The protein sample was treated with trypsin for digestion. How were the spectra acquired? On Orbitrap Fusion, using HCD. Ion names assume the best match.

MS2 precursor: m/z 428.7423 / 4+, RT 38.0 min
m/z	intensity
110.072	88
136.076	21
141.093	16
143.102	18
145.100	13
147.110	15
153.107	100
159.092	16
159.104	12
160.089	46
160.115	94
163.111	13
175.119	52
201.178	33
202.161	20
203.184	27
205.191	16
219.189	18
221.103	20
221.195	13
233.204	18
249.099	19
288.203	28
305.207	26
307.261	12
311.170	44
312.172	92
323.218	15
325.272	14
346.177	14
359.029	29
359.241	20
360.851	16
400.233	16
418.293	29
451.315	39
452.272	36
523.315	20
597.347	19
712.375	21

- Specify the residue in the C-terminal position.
  The residue is arginine (R).

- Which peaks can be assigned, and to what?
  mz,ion
110.072,imm. H
175.119,y1
288.203,y2
712.375,y6
523.315,b2
359.241,y3
597.347,y5

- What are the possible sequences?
  * (itraq8)-FALQHVDTHALR, almost certain, 99%

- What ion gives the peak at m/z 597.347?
  The peak at m/z 597.347 belongs to y5, i.e. the last 5 residues (THALR), charge 1+.